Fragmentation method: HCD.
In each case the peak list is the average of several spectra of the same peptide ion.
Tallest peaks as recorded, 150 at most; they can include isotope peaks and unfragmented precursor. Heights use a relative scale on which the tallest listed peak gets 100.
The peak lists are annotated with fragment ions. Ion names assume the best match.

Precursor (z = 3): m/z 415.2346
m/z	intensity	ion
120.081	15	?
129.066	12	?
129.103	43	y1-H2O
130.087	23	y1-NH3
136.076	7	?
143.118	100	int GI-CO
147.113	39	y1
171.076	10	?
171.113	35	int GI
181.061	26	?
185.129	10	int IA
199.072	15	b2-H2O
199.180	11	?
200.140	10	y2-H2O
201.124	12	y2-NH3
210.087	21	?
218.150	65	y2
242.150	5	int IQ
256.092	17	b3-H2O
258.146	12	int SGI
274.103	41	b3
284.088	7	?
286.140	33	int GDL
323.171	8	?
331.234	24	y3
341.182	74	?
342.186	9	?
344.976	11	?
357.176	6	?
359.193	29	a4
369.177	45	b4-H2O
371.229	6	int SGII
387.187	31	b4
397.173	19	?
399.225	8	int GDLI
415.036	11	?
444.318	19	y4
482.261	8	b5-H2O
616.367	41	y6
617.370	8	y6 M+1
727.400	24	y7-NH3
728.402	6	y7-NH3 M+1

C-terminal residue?
K, that is, lysine.

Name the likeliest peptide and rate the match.
#1 ESGIIQGDLIAK (confident)

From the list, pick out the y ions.
y1, y2, y3, y4 and y6.

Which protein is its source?
D-galactose/methyl-galactoside binding periplasmic protein MglB (mglB, P0AEE5), residues 137 to 148.

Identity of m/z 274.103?
Peak at m/z 274.103, assigned b3: the first 3 residues (ESG), charge 1+.